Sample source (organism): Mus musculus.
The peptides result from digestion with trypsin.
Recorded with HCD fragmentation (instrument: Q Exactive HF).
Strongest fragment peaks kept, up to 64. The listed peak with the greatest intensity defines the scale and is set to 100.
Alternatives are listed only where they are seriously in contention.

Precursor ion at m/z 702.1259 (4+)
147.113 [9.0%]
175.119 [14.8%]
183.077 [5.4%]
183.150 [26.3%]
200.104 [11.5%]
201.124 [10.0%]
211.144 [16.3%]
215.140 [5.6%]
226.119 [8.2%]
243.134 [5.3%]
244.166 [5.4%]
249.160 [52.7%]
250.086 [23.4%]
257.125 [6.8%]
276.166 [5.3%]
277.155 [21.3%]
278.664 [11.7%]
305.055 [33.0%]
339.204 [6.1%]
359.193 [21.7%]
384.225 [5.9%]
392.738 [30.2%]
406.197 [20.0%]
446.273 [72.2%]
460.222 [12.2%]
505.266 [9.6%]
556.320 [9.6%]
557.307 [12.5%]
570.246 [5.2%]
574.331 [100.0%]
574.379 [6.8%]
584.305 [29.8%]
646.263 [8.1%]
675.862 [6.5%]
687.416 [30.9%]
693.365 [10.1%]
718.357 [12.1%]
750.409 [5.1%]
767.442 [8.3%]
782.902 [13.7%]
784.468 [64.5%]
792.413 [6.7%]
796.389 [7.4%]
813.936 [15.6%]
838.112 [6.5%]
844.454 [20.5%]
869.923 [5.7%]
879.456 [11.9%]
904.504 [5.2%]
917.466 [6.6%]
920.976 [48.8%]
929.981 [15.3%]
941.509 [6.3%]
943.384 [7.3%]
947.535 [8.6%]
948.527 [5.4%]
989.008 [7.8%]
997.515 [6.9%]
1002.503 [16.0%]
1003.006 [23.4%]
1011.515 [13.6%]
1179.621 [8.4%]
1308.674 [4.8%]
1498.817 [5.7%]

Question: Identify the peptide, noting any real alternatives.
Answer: YLEVQYKPQVHIQMTYPLQGLTR
Confidence: very strong, 99%
Close rivals: -

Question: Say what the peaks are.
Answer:
- y1, 175.119
- PL-CO internal, 183.150
- PL internal, 211.144
- LT internal, 215.140
- PQ internal, 226.119
- LE internal, 243.134
- a2, 249.160
- y2, 276.166
- b2, 277.155
- y5-H2O++, 278.664
- PLQ internal, 339.204
- y7-NH3++, 384.225
- y7++, 392.738
- b3, 406.197
- y4, 446.273
- b4, 505.266
- y5-H2O, 556.320
- y5-NH3, 557.307
- y5, 574.331
- y6, 687.416
- b11++, 693.365
- y7-NH3, 767.442
- y7, 784.468
- b6, 796.389
- b13++, 813.936
- b14++, 879.456
- b15-H2O++, 920.976
- b15++, 929.981
- y16++, 941.509
- y8, 947.535
- b16-H2O++, 1002.503
- b16-NH3++, 1003.006
- b16++, 1011.515
- y10, 1179.621
- b12, 1498.817

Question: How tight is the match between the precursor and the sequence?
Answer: The theoretical value, m/z 702.1244, yields a relative error of +2.2 ppm.